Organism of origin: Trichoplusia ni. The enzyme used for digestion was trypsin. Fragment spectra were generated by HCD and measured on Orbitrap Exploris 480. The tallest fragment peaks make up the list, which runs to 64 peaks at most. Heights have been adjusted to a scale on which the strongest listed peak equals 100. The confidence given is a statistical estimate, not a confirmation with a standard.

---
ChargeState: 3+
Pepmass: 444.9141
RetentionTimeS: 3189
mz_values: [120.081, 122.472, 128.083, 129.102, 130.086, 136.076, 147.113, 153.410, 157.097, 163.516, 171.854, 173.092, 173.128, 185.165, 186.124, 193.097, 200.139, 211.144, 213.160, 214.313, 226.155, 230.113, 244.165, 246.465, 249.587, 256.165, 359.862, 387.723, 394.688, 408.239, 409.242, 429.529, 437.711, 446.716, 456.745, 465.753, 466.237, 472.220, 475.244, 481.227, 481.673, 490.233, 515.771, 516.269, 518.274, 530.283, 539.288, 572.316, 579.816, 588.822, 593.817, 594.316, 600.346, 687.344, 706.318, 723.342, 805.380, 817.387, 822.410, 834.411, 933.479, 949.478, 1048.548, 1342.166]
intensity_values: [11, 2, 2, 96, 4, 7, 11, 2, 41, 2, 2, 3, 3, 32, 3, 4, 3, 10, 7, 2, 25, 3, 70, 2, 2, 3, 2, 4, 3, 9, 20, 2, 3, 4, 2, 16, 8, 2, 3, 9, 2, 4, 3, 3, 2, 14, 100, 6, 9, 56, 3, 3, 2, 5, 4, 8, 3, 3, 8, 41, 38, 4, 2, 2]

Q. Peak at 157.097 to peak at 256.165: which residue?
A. It works out to 99.068, which fits valine (V) (residue mass 99.068).

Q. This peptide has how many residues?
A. 11 residues.

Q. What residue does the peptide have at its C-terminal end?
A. K, that is, lysine.

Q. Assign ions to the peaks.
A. 147.113 (y1 +K), 244.165 (y2 +P), 408.239 (y7(2+)), 465.753 (y8(2+) +D), 539.288 (y9(2+) +F), 359.862 (y9(3+)), 588.822 (y10(2+) +V), 157.097 (b1 +[Carbamyl]-L), 256.165 (b2 +V), 593.817 (b10(2+)), 130.086 (y1-17), 226.155 (y2-18), 456.745 (y8-18(2+)), 530.283 (y9-18(2+)), 579.816 (y10-18(2+)), 129.102 (a1), 186.124 (int. GK), 518.274 (int. VFDR), 120.081 (immonium F), 594.316 (b10(2+) isotope)

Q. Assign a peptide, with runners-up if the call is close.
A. [Carbamyl]-LVFDRETGKPK [probable]